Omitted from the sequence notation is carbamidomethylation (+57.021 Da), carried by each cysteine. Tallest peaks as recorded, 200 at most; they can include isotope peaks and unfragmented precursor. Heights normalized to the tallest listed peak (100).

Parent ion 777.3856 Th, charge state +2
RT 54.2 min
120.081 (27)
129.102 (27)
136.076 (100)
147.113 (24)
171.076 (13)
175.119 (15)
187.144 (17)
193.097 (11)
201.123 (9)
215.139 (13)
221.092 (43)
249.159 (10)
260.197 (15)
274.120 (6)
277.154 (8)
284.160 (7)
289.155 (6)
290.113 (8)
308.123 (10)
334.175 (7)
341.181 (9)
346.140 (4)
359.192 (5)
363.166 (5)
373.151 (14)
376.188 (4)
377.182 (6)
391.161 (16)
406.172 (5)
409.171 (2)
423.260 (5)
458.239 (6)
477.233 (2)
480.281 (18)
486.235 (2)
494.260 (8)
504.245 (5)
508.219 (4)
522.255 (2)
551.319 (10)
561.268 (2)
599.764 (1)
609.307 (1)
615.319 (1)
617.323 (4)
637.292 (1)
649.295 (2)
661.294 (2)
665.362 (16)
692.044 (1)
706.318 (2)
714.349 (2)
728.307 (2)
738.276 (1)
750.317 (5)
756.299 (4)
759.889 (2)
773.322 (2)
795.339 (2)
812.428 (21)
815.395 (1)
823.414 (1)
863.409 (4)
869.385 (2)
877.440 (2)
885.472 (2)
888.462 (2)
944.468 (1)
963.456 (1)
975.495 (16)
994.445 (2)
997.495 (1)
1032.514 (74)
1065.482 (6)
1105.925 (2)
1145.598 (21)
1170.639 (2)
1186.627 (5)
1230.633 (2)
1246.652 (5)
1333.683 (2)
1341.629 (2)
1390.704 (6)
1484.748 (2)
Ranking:
* YGSTLGYFNAGYLK - 0.99
Formula: C74H104N16O21
Calculated mass: 1552.7562 Da
Error: +0.3 ppm
Precursor neutral mass: 1552.757 Da
Residues the ladder does not order: none
Annotation: 147.113 y1 +K, 260.197 y2 +L, 423.260 y3 +Y, 480.281 y4 +G, 551.319 y5 +A, 665.362 y6 +N, 812.428 y7 +F, 975.495 y8 +Y, 1032.514 y9 +G, 1145.598 y10 +L, 1246.652 y11 +T, 1333.683 y12 +S, 1390.704 y13 +G, 221.092 b2 +YG, 308.123 b3 +S, 409.171 b4 +T, 522.255 b5 +L, 129.102 y1-H2O, 615.319 y11-NH3++, 290.113 b3-H2O, 391.161 b4-H2O, 504.245 b5-H2O, 561.268 b6-H2O, 193.097 a2, 494.260 a5, 187.144 TL-CO internal, 215.139 TL internal, 249.159 YL-CO internal, 277.154 YL internal, 334.175 LGY internal, 359.192 GSTL internal, 406.172 NAGY internal, 120.081 Imm-F, 136.076 Imm-Y

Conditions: The protease here was trypsin. The spectra were recorded on Q Exactive HF.